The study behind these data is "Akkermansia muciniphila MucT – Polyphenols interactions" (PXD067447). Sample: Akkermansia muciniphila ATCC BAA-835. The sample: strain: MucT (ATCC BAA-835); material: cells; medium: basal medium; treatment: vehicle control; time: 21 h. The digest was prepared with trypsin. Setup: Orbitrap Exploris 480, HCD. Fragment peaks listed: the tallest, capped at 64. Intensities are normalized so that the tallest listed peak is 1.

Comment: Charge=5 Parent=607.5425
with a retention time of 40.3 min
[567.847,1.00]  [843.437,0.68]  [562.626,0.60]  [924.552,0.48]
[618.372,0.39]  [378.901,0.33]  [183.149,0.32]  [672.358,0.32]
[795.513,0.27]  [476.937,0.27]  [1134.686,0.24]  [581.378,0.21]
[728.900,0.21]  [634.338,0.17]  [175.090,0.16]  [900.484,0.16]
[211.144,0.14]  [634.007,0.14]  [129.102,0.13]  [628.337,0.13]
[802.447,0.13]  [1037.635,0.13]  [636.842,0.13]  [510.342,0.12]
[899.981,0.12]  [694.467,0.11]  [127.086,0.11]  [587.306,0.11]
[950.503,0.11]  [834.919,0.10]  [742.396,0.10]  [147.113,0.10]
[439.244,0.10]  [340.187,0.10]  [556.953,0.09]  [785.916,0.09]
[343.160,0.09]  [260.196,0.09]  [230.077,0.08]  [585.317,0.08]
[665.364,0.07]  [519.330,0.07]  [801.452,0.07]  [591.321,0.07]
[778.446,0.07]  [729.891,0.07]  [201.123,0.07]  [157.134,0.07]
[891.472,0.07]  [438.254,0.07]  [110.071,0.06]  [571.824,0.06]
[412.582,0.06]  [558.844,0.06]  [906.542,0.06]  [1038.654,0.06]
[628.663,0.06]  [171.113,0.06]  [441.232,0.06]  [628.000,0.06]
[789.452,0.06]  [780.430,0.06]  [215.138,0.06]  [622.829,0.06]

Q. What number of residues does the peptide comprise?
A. The peptide is 27 residues long.

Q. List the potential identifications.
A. AMSKEERNKVVAINDLTPIETIAHLLK
Confidence: 0.99
Competing matches: none in contention

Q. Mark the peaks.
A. 147.11 [y1+], 260.20 [y2+], 510.34 [y4+], 581.38 [y5+], 694.47 [y6+], 795.51 [y7+], 924.55 [y8+], 1037.64 [y9+], 1134.69 [y10+], 567.85 [y10++], 378.90 [y10+++], 618.37 [y11++], 412.58 [y11+++], 789.45 [y14++], 587.31 [b10++], 636.84 [b11++], 672.36 [b12++], 728.90 [b13++], 785.92 [b14++], 843.44 [b15++], 562.63 [b15+++], 899.98 [b16++], 950.50 [b17++], 634.01 [b17+++], 129.10 [y1-H2O+], 906.54 [y8-H2O+], 558.84 [y10-H2O++], 834.92 [b15-NH3++], 891.47 [b16-NH3++], 175.09 [a2+], 171.11 [int. VA], 183.15 [int. PI-CO], 211.14 [int. PI], 215.14 [int. LT], 230.08 [int. ND], 340.19 [int. PIE], 343.16 [int. IND], 441.23 [int. TPIE], 110.07 [Imm-H], 634.34 [b17+++ isotope], 900.48 [b16++ isotope]

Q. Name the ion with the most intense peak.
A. The ion observed at m/z 567.847 is y10++. It represents the last 10 residues (PIETIAHLLK), charge 2+.

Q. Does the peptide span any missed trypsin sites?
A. The number of missed sites is 3: after K4, R7 and K9.

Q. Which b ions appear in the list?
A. b10, b11, b12, b13, b14, b15, b16 and b17.

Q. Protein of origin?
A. Glyceraldehyde-3-phosphate dehydrogenase (Amuc_1417, B2UKW7), residues 19 to 45.